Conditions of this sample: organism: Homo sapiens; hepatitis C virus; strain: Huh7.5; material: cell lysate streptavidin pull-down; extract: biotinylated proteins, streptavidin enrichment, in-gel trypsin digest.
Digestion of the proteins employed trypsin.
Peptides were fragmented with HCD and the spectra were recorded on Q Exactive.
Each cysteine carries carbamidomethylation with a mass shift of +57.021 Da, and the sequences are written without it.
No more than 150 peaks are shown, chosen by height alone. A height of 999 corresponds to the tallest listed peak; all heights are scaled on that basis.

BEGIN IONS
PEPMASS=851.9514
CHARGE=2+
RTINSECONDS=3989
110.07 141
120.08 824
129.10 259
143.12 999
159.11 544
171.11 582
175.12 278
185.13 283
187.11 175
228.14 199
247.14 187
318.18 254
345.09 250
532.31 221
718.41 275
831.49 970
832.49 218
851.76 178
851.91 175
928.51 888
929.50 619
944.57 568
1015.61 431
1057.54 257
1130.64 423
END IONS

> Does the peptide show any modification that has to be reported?
Yes, it carries a heavy SILAC label on R16.

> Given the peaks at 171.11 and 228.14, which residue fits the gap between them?
Gap: 57.03 | Match: glycine (G) | Residue mass: 57.02

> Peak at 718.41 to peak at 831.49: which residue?
Gap: 113.08 | Match: leucine or isoleucine (L/I) | Residue mass: 113.08

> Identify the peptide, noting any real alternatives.
GLGTDEDAIISVLAYR[+10.0083]
Assignment confidence: 0.99
Alternative assignments: nothing close

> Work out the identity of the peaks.
185.13: y1+, 532.31: y4+, 718.41: y6+, 831.49: y7+, 944.57: y8+, 1015.61: y9+, 1130.64: y10+, 171.11: b2+, 228.14: b3+, 143.12: a2+, 159.11: internal-SV-CO, 187.11: internal-SV, 832.49: y7+ isotope

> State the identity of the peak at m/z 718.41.
Ion y6+ is the peak at m/z 718.41: the last 6 residues (SVLAYR), charge 1+.

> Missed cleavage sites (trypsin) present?
No site was missed.

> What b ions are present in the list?
b2 and b3.